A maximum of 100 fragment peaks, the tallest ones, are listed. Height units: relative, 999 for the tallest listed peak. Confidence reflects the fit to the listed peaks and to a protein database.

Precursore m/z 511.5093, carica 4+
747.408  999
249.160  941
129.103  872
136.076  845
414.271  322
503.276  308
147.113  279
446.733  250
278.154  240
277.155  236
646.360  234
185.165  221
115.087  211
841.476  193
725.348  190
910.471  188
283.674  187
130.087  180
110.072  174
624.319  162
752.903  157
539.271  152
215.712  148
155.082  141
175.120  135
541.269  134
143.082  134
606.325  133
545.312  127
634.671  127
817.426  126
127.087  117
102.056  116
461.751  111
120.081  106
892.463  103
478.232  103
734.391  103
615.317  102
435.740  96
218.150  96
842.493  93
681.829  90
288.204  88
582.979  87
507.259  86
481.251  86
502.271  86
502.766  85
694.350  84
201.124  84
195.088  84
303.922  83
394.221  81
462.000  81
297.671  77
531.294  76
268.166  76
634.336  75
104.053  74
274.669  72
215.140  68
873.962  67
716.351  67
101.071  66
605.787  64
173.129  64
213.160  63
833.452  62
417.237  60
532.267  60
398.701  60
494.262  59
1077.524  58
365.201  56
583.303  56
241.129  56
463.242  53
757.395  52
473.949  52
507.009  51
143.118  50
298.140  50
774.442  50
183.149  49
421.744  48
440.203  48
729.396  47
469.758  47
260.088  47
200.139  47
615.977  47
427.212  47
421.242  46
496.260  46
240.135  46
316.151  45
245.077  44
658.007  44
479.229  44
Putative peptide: AKGHSLSDGLDEVQKAEMK
Confidence in the match: firm
Alternative assignments: none found
Explained intensity: 33%; Cleavages seen: 15 of 18; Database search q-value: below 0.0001; From protein: Metaxin-2 (Mtx2, O88441); Protein's organism: Mus musculus; Order taken from the database: A1-K2, G3-H4, A16-E17
What each peak is:
Q immonium: 101.07
E immonium: 102.06
M immonium: 104.05
H immonium: 110.07
b3-H2O++: 120.08
y1-H2O+: 129.10
y1-NH3+: 130.09
y1+: 147.11
b2+: 200.14
b3-NH3+: 240.14
b5++: 241.13
int. SDG: 260.09
y2+: 278.15
b6++: 297.67
int. LSD-H2O: 298.14
int. LSD: 316.15
b4+: 394.22
b8++: 398.70
b9++: 427.21
b5-H2O+: 463.24
y4+: 478.23
b5+: 481.25
precursor-H2O++++: 507.01
precursor-NH3++++: 507.26
b11-H2O++: 532.27
y9++: 539.27
b11++: 541.27
b12++: 605.79
y5+: 606.33
y11-H2O++: 615.32
y11++: 624.32
y12++: 681.83
y13-H2O++: 716.35
y13++: 725.35
y6+: 734.39
y7+: 833.45
y9+: 1077.52
Probable second peptide in the scan: LYTTMPVAK/2 at m/z 512.28, with y2+ 218.15, b2+ 277.16, y4+ 414.27, y5+ 545.31, y6+ 646.36, y7+ 747.41, y8+ 910.47

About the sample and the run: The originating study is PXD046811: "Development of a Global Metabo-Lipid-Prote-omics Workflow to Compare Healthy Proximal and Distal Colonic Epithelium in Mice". The sample originates from Mus musculus. Sample details: genotype: wild type; health: healthy. Digestion enzyme: trypsin. Spectra were acquired by HCD fragmentation; the instrument was Q Exactive HF-X.